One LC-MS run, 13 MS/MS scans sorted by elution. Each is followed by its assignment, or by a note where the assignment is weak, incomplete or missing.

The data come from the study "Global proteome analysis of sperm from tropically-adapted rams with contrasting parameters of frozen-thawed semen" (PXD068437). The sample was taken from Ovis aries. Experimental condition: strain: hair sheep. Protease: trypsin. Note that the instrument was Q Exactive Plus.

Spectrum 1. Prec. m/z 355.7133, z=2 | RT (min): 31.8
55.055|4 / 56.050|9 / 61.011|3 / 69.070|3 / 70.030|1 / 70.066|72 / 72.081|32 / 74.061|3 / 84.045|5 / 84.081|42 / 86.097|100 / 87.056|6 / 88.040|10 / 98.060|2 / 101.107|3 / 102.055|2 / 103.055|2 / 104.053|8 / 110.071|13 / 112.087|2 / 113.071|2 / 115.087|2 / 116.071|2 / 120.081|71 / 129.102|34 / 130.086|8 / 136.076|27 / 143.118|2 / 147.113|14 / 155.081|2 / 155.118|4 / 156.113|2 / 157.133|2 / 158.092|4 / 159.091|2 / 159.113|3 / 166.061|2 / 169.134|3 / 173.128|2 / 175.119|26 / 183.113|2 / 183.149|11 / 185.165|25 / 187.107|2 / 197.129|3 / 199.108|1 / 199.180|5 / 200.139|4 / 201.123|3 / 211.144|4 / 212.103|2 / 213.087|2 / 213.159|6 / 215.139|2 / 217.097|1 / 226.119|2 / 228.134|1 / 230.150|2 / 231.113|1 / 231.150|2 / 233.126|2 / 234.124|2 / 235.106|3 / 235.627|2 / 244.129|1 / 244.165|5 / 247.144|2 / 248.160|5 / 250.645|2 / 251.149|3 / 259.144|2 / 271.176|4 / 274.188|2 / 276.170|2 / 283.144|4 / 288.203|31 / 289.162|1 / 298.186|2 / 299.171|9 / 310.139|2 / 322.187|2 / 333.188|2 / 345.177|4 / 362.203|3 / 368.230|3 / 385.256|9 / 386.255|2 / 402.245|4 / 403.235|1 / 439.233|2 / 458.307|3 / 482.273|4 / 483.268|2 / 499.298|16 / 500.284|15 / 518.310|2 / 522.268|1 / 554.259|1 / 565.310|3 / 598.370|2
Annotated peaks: none made
Putative peptide: no confident match

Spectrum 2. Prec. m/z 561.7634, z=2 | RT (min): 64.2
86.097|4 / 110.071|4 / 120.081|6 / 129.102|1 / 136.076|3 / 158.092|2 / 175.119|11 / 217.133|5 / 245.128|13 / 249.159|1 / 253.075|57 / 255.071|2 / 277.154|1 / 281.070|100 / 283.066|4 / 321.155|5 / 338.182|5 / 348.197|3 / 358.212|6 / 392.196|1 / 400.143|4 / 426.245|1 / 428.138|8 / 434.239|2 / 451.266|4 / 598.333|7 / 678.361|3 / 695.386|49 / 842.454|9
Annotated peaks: none made
Putative peptide: no peptide assigned

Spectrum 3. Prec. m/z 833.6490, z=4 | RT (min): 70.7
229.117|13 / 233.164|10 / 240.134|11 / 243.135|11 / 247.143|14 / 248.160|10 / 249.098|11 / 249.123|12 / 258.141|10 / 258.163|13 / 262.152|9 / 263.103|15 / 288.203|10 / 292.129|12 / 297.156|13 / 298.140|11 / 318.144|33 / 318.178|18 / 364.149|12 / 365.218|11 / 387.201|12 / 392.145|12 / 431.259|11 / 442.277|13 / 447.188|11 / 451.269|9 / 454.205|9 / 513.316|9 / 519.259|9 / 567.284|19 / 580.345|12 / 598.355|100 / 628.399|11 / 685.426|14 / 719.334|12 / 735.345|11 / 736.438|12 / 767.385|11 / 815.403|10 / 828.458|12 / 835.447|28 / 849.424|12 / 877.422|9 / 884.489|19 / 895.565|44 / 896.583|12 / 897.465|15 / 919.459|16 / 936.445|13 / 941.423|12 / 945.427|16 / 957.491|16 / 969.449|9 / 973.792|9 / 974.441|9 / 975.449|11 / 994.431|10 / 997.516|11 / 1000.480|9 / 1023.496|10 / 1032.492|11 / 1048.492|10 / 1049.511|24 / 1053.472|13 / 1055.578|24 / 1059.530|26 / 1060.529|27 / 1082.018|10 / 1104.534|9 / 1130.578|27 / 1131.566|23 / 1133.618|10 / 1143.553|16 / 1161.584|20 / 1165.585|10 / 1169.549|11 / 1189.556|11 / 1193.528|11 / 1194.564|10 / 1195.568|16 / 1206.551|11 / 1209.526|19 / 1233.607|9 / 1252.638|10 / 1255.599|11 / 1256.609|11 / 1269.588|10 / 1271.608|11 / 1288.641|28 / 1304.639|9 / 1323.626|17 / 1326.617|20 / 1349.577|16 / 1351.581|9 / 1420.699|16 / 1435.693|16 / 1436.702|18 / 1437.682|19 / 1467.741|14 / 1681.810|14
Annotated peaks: none made
Putative peptide: unidentified

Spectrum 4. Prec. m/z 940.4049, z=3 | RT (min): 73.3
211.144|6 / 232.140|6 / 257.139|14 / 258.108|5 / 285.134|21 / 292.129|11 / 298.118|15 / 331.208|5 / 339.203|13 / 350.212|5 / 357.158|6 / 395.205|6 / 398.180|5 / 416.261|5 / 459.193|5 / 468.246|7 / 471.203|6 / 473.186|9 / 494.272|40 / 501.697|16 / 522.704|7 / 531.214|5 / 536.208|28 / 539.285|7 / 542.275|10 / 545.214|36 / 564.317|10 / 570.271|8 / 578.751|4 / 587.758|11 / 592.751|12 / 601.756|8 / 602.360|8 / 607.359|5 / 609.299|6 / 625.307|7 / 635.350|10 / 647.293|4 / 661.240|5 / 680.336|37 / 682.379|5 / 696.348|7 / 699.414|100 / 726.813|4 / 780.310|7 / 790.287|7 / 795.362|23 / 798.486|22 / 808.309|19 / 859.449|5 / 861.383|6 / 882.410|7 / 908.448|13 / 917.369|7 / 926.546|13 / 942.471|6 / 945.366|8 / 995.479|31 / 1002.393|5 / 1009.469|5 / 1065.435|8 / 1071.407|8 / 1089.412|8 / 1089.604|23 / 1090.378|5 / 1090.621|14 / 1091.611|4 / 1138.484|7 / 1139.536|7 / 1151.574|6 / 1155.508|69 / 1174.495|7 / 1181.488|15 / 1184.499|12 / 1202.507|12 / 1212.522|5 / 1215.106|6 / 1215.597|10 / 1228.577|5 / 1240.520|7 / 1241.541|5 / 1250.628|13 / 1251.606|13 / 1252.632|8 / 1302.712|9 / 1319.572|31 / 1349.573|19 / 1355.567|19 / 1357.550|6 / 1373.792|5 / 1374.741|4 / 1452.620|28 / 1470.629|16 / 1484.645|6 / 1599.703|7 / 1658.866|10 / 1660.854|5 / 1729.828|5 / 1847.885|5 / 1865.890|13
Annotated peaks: none made
Putative peptide: unassigned

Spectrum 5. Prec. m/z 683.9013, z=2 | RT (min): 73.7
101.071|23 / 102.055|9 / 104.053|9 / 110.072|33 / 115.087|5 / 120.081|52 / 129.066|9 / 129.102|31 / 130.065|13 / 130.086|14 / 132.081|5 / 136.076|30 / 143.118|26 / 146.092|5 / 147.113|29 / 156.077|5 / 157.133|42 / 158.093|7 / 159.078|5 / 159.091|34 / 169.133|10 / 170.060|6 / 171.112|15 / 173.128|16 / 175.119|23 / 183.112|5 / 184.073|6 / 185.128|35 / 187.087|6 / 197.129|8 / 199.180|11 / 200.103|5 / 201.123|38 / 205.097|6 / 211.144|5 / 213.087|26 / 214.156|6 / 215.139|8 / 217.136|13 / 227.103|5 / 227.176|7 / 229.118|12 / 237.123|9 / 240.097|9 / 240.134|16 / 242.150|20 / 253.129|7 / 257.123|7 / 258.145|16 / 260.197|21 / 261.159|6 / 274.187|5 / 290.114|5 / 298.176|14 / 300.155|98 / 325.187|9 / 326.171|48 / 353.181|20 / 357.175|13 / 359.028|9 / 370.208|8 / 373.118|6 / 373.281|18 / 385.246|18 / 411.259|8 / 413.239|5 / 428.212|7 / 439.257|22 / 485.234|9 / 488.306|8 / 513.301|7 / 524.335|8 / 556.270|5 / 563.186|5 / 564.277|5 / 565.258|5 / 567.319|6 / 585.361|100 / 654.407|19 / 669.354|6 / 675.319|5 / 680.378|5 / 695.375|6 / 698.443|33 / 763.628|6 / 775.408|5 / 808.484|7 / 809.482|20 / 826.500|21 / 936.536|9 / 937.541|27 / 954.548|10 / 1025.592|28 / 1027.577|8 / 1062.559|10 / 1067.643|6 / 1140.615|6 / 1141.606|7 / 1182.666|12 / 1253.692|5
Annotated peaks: none made
Putative peptide: no reliable match

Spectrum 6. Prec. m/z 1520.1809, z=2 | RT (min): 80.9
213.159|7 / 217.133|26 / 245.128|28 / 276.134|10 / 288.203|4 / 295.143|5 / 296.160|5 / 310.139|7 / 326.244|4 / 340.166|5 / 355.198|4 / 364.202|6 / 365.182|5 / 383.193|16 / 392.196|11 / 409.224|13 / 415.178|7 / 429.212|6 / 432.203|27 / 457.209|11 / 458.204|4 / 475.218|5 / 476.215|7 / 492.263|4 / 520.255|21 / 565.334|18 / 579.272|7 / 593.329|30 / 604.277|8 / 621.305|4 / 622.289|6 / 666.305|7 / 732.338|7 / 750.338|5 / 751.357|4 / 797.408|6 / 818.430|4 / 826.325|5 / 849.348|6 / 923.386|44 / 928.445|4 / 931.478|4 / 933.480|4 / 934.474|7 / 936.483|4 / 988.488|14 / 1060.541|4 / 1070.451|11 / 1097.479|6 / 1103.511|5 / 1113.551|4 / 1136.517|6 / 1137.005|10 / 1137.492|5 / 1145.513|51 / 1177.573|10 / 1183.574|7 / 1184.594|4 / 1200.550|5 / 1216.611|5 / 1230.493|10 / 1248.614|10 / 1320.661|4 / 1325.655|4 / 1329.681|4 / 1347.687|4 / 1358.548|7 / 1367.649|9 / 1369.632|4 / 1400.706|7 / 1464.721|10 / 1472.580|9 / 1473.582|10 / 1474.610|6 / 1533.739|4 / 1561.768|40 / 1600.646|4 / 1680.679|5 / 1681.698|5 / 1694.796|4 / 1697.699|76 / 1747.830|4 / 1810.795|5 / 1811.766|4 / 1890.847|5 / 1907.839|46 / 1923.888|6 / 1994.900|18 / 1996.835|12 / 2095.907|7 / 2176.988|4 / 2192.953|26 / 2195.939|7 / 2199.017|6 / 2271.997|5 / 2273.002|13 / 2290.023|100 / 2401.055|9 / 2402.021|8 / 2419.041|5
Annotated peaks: none made
Putative peptide: unassigned

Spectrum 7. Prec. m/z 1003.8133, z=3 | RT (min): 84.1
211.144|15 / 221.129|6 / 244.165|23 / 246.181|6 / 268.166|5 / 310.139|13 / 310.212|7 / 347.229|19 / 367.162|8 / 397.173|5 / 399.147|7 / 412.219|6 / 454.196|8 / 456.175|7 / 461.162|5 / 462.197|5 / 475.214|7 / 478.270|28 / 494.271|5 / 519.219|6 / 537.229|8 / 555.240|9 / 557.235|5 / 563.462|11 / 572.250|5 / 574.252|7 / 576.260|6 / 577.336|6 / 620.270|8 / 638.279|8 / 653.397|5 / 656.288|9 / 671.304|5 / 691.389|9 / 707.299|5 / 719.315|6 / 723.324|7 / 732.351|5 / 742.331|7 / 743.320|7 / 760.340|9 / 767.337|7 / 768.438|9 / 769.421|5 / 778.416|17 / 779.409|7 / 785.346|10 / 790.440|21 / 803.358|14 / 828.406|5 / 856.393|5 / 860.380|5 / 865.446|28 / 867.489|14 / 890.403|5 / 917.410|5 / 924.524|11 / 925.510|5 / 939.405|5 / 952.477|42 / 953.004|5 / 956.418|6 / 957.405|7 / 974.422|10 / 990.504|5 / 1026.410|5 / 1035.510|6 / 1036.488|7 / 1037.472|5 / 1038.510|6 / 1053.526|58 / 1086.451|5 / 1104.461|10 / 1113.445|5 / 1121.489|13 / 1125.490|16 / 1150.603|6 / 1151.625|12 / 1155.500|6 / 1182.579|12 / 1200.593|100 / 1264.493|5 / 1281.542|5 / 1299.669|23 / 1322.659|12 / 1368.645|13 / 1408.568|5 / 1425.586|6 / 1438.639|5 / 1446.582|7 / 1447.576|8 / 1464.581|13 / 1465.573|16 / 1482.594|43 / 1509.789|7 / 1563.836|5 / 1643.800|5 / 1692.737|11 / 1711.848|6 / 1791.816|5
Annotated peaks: none made
Putative peptide: none found
A peptide near this m/z would explain some peaks: KGPTGVLDVGPEGDFSSPGDGYYMLLDPK [z=3] - y_2 244.17; b_7 653.40; b_9 867.49; b_12 1150.60; b_14 1322.66; y_12 1368.65; b_17 1643.80

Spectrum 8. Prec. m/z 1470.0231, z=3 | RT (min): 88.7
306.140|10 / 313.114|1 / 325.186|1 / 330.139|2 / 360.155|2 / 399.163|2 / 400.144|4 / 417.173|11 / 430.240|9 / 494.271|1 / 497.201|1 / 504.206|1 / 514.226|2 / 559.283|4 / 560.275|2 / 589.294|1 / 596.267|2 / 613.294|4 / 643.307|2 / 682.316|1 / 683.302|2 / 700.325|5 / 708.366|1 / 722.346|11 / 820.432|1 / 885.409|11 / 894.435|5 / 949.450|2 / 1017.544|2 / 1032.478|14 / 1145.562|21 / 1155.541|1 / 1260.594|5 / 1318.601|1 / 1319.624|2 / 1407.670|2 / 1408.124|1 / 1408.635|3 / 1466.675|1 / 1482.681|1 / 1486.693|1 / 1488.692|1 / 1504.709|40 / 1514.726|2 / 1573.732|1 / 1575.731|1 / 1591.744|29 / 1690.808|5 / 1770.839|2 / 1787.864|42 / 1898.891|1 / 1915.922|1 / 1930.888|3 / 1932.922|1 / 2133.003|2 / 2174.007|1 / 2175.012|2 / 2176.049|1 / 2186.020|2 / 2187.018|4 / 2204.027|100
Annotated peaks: none made
Putative peptide: unknown

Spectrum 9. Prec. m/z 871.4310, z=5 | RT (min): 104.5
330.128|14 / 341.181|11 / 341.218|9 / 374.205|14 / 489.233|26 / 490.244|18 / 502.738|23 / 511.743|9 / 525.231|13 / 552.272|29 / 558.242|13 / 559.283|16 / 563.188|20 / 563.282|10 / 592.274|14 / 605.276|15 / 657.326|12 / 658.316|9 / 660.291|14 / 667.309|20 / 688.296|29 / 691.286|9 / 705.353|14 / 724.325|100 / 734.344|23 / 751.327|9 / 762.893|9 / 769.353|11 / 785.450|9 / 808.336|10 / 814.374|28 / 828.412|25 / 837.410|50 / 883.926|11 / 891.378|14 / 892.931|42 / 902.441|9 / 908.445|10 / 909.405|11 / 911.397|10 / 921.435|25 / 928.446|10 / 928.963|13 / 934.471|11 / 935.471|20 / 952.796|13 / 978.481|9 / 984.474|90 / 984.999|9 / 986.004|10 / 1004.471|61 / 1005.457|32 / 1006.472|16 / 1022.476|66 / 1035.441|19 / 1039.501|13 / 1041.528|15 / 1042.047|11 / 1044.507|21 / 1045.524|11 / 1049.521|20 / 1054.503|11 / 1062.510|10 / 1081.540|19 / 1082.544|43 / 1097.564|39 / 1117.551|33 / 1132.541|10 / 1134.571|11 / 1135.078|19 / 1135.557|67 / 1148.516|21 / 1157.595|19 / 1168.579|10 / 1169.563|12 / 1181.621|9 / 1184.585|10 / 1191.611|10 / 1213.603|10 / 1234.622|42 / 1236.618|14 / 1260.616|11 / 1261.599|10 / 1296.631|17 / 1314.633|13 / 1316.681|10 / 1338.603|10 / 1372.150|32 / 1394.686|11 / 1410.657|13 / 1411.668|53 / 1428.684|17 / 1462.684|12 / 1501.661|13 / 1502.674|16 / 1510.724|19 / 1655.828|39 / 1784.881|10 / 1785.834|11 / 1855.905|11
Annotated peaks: none made
Putative peptide: no confident match

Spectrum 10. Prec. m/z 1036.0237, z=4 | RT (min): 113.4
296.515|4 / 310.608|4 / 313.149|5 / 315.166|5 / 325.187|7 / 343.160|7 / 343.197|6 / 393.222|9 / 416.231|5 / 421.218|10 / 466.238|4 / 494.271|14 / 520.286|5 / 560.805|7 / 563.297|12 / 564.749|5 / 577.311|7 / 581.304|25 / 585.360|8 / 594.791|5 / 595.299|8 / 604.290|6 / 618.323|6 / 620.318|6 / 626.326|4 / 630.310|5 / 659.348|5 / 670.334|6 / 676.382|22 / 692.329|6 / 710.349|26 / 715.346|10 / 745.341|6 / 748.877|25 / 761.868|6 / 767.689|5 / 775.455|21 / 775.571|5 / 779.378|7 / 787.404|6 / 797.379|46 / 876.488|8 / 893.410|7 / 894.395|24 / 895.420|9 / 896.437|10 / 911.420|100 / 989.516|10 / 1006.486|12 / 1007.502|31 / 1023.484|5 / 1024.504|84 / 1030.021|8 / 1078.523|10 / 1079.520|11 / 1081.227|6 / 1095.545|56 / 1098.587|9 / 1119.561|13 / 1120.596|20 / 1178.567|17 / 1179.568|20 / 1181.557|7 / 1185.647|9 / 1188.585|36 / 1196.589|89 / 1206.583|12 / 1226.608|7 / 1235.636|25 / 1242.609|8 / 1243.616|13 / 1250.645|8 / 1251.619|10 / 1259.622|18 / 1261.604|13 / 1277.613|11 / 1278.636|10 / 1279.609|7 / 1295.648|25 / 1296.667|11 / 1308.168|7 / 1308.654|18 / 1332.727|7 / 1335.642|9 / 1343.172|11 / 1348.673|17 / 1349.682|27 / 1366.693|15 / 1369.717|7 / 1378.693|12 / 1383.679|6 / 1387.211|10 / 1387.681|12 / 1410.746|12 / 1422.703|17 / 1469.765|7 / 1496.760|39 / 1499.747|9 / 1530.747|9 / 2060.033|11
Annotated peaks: none made
Putative peptide: unassigned
A peptide near this m/z would explain some peaks: AALPSHVVTMLDNFPTNLHPMSQLSAAVTALNSESTFAR [z=4] - y_3 393.22; y_4 494.27; b_6 577.31; y_5 581.30; b_7 676.38; y_6 710.35; y_7 797.38; b_9 876.49; y_8 911.42; y_9 1024.50; y_10 1095.55; y_11 1196.59; b_13 1349.68; y_13 1366.69; b_14 1496.76

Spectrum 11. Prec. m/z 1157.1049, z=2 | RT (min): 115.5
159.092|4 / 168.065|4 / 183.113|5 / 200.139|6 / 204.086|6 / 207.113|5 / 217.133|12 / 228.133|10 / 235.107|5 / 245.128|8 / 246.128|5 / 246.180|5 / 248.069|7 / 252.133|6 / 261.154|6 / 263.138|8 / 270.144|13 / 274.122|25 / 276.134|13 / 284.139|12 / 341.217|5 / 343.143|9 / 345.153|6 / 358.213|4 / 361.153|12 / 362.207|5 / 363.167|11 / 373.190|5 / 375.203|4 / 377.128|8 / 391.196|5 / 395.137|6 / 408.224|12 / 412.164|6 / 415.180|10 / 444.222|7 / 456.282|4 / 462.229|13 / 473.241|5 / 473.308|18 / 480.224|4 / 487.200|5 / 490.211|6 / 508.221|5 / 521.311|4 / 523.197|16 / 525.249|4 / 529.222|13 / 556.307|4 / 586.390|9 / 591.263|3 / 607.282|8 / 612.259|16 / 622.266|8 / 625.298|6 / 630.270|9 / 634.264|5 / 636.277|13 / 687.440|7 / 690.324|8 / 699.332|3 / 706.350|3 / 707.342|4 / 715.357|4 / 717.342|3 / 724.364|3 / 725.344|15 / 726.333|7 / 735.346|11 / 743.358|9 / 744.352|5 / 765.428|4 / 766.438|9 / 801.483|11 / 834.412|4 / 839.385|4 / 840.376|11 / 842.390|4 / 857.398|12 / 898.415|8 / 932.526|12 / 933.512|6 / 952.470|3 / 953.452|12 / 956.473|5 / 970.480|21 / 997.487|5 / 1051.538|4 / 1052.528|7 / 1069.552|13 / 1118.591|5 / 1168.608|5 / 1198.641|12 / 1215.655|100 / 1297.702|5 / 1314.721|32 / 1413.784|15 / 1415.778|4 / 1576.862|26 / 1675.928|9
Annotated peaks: none made
Putative peptide: unidentified
A peptide near this m/z would explain some peaks: LC[Carbamidomethyl]SFQVYVVPWMNTINLVK [z=2] - y_2 246.18; b_2 274.12; b_3 361.15; y_4 473.31; b_4 508.22; y_5 586.39; b_5 636.28; y_6 687.44; b_6 735.35; y_7 801.48; b_7 898.42; y_8 932.53; b_8 997.49; y_10 1215.66; y_11 1314.72; y_12 1413.78; y_13 1576.86; y_14 1675.93

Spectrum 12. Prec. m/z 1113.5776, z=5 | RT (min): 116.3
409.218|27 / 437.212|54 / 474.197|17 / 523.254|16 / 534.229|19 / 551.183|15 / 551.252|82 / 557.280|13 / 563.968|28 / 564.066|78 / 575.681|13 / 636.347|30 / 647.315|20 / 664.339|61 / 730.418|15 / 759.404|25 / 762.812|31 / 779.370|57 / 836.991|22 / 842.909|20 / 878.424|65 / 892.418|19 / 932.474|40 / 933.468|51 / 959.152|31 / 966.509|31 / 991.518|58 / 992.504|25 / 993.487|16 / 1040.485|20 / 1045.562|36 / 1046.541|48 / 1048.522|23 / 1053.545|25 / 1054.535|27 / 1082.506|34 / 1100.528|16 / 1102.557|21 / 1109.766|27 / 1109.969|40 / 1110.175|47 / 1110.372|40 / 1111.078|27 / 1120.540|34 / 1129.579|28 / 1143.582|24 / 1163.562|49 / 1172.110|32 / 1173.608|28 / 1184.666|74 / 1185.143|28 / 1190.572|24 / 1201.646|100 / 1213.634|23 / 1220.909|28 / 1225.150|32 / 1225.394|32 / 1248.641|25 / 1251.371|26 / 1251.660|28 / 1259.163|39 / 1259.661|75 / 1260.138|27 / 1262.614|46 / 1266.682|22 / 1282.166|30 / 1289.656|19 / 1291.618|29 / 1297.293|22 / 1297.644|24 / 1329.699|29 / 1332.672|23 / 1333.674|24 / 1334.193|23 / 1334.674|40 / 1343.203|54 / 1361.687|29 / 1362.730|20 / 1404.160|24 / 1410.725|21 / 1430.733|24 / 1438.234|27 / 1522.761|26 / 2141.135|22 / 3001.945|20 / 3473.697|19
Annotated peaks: none made
Putative peptide: none found

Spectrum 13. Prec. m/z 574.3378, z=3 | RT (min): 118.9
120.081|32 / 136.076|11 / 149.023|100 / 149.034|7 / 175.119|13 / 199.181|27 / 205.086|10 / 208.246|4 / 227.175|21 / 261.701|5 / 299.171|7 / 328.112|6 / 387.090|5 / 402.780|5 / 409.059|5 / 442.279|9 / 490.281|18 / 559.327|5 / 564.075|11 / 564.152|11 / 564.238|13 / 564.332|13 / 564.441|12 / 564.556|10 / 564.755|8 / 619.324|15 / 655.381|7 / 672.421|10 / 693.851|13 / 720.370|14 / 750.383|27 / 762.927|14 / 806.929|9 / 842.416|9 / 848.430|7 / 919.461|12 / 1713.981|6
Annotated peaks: none made
Putative peptide: none found